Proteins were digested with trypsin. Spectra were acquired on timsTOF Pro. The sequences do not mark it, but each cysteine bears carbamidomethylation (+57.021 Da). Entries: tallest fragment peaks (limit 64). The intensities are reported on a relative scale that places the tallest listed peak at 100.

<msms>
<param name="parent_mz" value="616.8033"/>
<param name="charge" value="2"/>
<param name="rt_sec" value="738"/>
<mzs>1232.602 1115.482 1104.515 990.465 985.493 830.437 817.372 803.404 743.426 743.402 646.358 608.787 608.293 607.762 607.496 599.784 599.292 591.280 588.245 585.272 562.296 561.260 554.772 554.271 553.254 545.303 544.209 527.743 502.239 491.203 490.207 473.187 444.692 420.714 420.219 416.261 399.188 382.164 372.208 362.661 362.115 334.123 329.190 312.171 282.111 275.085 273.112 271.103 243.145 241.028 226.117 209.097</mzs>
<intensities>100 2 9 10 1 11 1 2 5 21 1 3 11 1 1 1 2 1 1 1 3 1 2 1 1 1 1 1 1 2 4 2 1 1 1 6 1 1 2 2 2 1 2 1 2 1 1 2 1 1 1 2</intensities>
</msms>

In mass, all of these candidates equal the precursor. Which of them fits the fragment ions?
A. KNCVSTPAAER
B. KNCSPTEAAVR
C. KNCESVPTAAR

KNCSPTEAAVR, candidate B.

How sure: almost certain
Peak labels: 416.261 y4+, 545.303 y5+, 646.358 y6+, 743.402 y7+, 372.208 y7++, 830.437 y8+, 990.465 y9+, 1104.515 y10+, 243.145 b2+, 490.207 b4+, 444.692 b8++, 226.117 b2-NH3+, 473.187 b4-NH3+, 608.293 precursor-NH3++, 1232.602 precursor+, 362.115 internal NCS, 399.188 internal PTEA